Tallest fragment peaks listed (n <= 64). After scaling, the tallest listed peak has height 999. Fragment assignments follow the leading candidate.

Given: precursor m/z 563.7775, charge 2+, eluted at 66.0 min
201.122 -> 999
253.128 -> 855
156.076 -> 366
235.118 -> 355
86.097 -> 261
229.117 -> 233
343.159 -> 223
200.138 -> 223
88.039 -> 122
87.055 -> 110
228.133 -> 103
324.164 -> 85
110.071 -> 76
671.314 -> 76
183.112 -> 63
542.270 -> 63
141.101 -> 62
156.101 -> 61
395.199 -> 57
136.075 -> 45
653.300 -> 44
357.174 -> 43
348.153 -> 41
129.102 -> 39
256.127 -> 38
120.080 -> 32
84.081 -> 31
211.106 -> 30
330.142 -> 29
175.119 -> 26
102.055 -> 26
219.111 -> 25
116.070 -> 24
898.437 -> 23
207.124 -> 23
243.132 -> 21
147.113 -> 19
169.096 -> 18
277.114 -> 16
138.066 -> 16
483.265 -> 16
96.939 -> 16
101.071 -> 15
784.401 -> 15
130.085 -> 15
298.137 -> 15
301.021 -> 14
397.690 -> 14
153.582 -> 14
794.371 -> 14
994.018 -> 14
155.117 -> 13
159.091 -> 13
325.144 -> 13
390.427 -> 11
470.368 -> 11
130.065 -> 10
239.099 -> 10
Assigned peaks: 201.12 [a2]; 253.13 [y2]; 156.08 [y1]; 235.12 [y2-H2O]; 86.10 [imm(L/I)]; 229.12 [b2]; 343.16 [b3]; 200.14 [IN-CO internal]; 88.04 [a1]; 87.06 [imm(N)]; 228.13 [IN internal]; 324.16 [y3]; 110.07 [imm(H)]; 671.31 [y6]; 542.27 [y5]; 141.10 [AP-CO internal]; 395.20 [y4]; 653.30 [y6-H2O]; 357.17 [NIE internal]; 348.15 [EFA internal]; 120.08 [imm(F)]; 211.11 [b2-H2O]; 330.14 [EFA-H2O internal]; 102.06 [imm(E)]; 219.11 [FA internal]; 898.44 [y8]; 243.13 [IE internal]; 169.10 [AP internal]; 277.11 [EF internal]; 138.07 [y1-H2O]; 784.40 [y7]
Peptide call: DINIEFAAPH (99%)
Molecular formula: C51H75N13O16; Precursor mass error: -4.5 ppm; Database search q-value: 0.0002; Source protein: Uncharacterized protein (NITMOv2_0369, A0A0K2G791); Organism: Nitrospira moscoviensis; Order not fixed by the main ion series: D1-I2

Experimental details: The sample derives from Nitrospira moscoviensis. Experimental condition: run type: fraction series; strain: M-1; genome: NZ_CP011801.1; material: cells; medium: NOB mineral salts medium with nitrite; setting: membrane bioreactor, steady state; extract: soluble protein fraction, high pH reversed-phase fractionated; fraction: high pH fraction 3. The digesting enzyme was trypsin. What were the spectra measured on? Q Exactive.